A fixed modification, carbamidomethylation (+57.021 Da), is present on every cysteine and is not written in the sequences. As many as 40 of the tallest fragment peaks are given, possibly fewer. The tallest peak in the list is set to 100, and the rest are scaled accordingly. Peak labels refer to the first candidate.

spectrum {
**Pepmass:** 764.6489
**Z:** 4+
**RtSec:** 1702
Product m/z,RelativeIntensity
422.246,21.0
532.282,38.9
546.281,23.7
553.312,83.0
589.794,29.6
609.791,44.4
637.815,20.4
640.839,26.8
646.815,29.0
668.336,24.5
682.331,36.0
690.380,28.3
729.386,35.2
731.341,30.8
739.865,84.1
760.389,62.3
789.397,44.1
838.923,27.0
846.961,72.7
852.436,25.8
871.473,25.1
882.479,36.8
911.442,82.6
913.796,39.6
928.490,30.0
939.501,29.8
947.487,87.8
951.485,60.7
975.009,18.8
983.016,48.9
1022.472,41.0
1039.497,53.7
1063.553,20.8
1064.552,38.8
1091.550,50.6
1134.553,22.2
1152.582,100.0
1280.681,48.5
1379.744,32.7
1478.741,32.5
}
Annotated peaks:
y5	553.312
y6 +D	668.336
y8 +GW	911.442
y9 +Q	1039.497
y10 +L	1152.582
y11 +K	1280.681
y11 2+	640.839
y12 +V	1379.744
y12 2+	690.380
y15 2+ +DVV	846.961
y16 2+ +A	882.479
y17 2+ +N	939.501
y18 2+ +S	983.016
y19 2+ +Y	1064.552
y25 3+	947.487
b7	871.473
b8 +G	928.490
b9 +Y	1091.550
b9 2+	546.281
b10 2+ +S	589.794
b11 2+ +N	646.815
b12 2+ +A	682.331
b15 2+ +DVV	838.923
y9-NH3	1022.472
b11-H2O 2+	637.815
b13-NH3 2+	731.341
a9	1063.553
p-NH3 4+	760.389
Candidates, best first:
- SKQEREIGYSNADVVVKLQGWDPTHAK, probability 0.99
Error: +4.6 ppm
Explained intensity: 72%
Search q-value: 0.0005
Observed mass: 3054.566 Da
Order not shown by the fragments: S1-K2, Q3-I7, D13-V15, G20-W21, P23-K27

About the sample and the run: The biological material was derived from Arabidopsis thaliana. The sample: material: rosette leaf, StrepTactin affinity eluate. Digestion of the proteins employed trypsin. The instrument used was Q Exactive.